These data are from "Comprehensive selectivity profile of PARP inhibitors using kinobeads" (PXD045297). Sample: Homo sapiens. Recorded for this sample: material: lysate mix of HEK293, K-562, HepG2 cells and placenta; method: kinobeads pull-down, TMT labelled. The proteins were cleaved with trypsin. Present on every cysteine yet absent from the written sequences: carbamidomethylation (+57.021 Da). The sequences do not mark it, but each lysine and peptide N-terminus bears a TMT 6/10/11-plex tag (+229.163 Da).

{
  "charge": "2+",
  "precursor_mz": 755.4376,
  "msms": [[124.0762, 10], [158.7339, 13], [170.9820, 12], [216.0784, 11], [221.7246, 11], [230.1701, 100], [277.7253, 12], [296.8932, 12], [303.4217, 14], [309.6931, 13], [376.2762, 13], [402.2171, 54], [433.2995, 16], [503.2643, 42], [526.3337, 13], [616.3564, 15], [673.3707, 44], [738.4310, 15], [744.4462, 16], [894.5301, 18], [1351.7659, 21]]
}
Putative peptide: GDTLGVGTFGK [0.99]
PTMs: only the fixed ones
Chemical formula: C62[13C]8H114N14[15N]2O20
Calculated mass: 1508.8604 Da
Cleavages seen: 7 of 10
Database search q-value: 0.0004
Residues whose order the peaks leave open: G1-D2, G7-F9
Fragment annotation: 230.1701 = cleaved tag, 402.2171 = b2, 673.3707 = b5, 503.2643 = b3, 894.5301 = y7, 433.2995 = y2, 738.4310 = y5, 616.3564 = b4, 376.2762 = y1